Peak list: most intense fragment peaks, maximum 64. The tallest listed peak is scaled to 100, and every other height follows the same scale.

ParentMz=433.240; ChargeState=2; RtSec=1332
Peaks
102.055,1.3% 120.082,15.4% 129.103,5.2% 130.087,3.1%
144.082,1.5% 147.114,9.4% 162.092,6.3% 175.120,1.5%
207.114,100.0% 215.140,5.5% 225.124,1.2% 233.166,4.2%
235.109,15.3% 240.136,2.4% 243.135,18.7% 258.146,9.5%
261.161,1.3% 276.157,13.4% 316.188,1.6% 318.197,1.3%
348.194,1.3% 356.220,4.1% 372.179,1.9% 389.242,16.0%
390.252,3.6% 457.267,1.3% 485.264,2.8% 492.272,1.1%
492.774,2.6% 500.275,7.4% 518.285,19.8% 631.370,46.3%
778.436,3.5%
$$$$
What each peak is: y1 = 147.114, y2 = 276.157, y3 = 389.242, y4 = 518.285, y5 = 631.370, y5^2 = 316.188, y6 = 778.436, b2 = 235.109, b3 = 348.194, y1-H2O = 129.103, y1-NH3 = 130.087, y2-H2O = 258.146, y4-H2O = 500.275, a2 = 207.114, int IE-CO = 215.140, int IE-H2O = 225.124, int FI-CO = 233.166, int IE = 243.135, int FI = 261.161, int IEI = 356.220, int EIE = 372.179, int IEIE = 485.264, imm. E = 102.055, imm. F = 120.082
Ranking: {"SFIEIEK": "very high, 99%"}
Mods: none
Protein match: Molybdopterin oxidoreductase (C3Y92_08235, A0A4P6I0H8)
Position in protein: 2-8

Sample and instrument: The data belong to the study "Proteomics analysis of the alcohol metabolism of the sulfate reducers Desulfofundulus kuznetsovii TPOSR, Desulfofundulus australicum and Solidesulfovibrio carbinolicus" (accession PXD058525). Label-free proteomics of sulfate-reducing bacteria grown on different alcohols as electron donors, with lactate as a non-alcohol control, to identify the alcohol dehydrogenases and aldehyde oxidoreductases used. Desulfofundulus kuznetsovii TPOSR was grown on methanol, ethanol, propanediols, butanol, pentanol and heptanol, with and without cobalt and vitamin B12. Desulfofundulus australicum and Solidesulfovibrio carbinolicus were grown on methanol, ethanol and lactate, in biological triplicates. Sample conditions: material: cells; genotype: wild type; treatment: electron donor: ethanol; dose: 20 mM; medium: sulfate basal medium with cobalt and vitamin B12; time: mid-exponential phase. Proteolytic enzyme: trypsin. MS2 spectra: HCD, acquired on Orbitrap Exploris 480.